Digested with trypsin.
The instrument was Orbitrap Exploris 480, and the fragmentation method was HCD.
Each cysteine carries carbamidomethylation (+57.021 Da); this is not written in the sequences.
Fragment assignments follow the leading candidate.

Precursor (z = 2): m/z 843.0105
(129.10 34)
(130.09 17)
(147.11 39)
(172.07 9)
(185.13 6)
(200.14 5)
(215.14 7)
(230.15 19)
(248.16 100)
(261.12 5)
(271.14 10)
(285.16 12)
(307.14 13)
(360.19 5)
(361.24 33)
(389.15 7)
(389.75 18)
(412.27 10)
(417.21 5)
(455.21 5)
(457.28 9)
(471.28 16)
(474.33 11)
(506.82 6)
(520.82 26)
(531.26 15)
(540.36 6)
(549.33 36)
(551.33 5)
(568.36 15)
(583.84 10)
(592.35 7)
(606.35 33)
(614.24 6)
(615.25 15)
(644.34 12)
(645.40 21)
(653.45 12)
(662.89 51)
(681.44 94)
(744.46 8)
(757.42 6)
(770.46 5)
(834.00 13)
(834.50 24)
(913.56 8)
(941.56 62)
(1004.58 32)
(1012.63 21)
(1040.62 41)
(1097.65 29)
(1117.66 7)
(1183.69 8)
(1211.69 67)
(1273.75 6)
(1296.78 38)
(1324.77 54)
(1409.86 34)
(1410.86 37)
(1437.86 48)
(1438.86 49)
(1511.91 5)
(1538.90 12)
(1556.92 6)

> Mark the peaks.
147.11 is y(1) | 248.16 is y(2) | 361.24 is y(3) | 474.33 is y(4) | 645.40 is y(6) | 744.46 is y(7) | 1004.58 is y(9) | 1117.66 is y(10) | 1273.75 is y(12) | 185.13 is b(2) | 412.27 is b(4) | 568.36 is b(6) | 681.44 is b(7) | 389.75 is b(8) 2+ | 941.56 is b(9) | 471.28 is b(9) 2+ | 1040.62 is b(10) | 520.82 is b(10) 2+ | 1097.65 is b(11) | 549.33 is b(11) 2+ | 1211.69 is b(12) | 606.35 is b(12) 2+ | 1324.77 is b(13) | 662.89 is b(13) 2+ | 1437.86 is b(14) | 1538.90 is b(15) | 129.10 is y(1)-H2O | 130.09 is y(1)-NH3 | 230.15 is y(2)-H2O | 551.33 is b(6)-NH3 | 540.36 is a(6) | 653.45 is a(7) | 913.56 is a(9) | 1012.63 is a(10) | 1183.69 is a(12) | 1296.78 is a(13) | 1409.86 is a(14) | 834.00 is p-H2O 2+ | 834.50 is p-NH3 2+ | 172.07 is internal GN | 215.14 is internal IT | 261.12 is internal PY | 271.14 is internal VGN | 285.16 is internal GNL | 360.19 is internal PYV | 417.21 is internal PYVG | 531.26 is internal PYVGN | 644.34 is internal PYVGNL | 1410.86 is a(14) iso1 | 1438.86 is b(14) iso1

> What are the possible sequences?
LAARGVLPYVGNLITK (prob. 99%)

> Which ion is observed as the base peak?
m/z: 248.16 | Ion: y(2) | Description: the last 2 residues (TK), charge 1+